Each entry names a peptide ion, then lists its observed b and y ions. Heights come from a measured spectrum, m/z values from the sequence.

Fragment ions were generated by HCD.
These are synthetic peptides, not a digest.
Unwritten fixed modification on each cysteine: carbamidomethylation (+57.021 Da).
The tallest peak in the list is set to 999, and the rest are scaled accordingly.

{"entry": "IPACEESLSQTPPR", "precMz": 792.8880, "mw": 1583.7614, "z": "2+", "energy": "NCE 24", "Mz": [175.119, 211.144, 272.172, 282.181, 369.224, 442.212, 470.272, 571.254, 598.331, 652.301, 685.363, 687.820, 700.297, 736.346, 787.329, 798.447, 885.479, 900.413, 987.445, 1014.521, 1115.504, 1143.564, 1216.551, 1303.595, 1374.632, 1471.685], "intensity": [8, 69, 22, 49, 376, 44, 101, 41, 46, 27, 166, 22, 58, 999, 50, 47, 111, 58, 21, 95, 36, 96, 102, 77, 119, 8], "ion": ["y1+", "b2+", "y2+", "b3+", "y3+", "b4+", "y4+", "b5+", "y5+", "y11++", "y6+", "y12++", "b6+", "y13++", "b7+", "y7+", "y8+", "b8+", "b9+", "y9+", "b10+", "y10+", "b11+", "y11+", "y12+", "y13+"]}

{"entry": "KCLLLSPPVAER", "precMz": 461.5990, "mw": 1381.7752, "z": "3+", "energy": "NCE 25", "Mz": [175.119, 258.154, 286.164, 289.133, 304.162, 314.696, 334.690, 358.212, 375.199, 378.206, 402.217, 406.739, 455.265, 474.267, 515.301, 571.320, 628.385, 668.373, 715.417, 755.405, 812.470, 868.489], "intensity": [21, 1, 100, 5, 7, 9, 999, 31, 57, 43, 19, 14, 4, 81, 130, 727, 179, 243, 309, 54, 6, 4], "ion": ["y1+", "b4++", "y5++", "b2+", "y2+", "b5++", "y6++", "b6++", "y3+", "y7++", "b3+", "b7++", "b8++", "y4+", "b4+", "y5+", "b5+", "y6+", "b6+", "y7+", "b7+", "y8+"]}

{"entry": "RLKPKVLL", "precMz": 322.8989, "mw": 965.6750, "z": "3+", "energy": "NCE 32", "Mz": [132.102, 199.647, 245.186, 248.174, 270.192, 285.205, 312.221, 361.755, 398.287, 418.297, 472.349, 495.340, 569.402, 623.435, 722.504], "intensity": [853, 16, 76, 182, 741, 67, 999, 361, 741, 265, 72, 119, 68, 379, 98], "ion": ["y1+", "b3++", "y2+", "b4++", "b2+", "y5++", "b5++", "b6++", "b3+", "b7++", "y4+", "b4+", "y5+", "b5+", "b6+"]}

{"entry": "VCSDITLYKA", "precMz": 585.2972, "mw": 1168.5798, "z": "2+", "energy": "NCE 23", "Mz": [218.150, 260.106, 298.176, 347.138, 381.213, 462.165, 494.297, 535.763, 540.773, 575.249, 595.345, 676.297, 708.429, 789.381, 823.456, 910.488, 952.444, 1070.519], "intensity": [172, 598, 6, 39, 137, 45, 69, 342, 14, 44, 157, 22, 68, 41, 109, 999, 57, 243], "ion": ["y2+", "b2+", "y5++", "b3+", "y3+", "b4+", "y4+", "y9++", "b9++", "b5+", "y5+", "b6+", "y6+", "b7+", "y7+", "y8+", "b8+", "y9+"]}

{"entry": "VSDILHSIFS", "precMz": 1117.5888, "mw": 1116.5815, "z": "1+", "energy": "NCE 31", "Mz": [302.135, 415.219, 528.303, 590.293, 665.362, 752.394, 865.478, 1012.546], "intensity": [350, 515, 267, 499, 790, 999, 243, 274], "ion": ["b3+", "b4+", "b5+", "y5+", "b6+", "b7+", "b8+", "b9+"]}

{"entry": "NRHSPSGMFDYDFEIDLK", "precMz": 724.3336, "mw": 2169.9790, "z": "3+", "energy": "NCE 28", "Mz": [147.113, 260.197, 271.151, 340.167, 368.678, 375.224, 408.210, 434.198, 488.308, 495.242, 507.732, 565.246, 617.350, 646.777, 679.327, 704.291, 736.349, 764.419, 777.825, 842.346, 867.389, 879.446, 882.395, 956.402, 1042.509, 1129.484, 1157.536, 1304.604], "intensity": [279, 385, 43, 66, 652, 218, 132, 696, 172, 323, 260, 999, 134, 73, 50, 377, 350, 352, 81, 291, 431, 467, 54, 200, 422, 75, 520, 268], "ion": ["y1+", "y2+", "b2+", "b6++", "b7++", "y3+", "b3+", "b8++", "y4+", "b4+", "b9++", "b10++", "y5+", "b11++", "b6+", "b12++", "b7+", "y6+", "b13++", "b14++", "b8+", "y7+", "y15++", "b16++", "y8+", "b10+", "y9+", "y10+"]}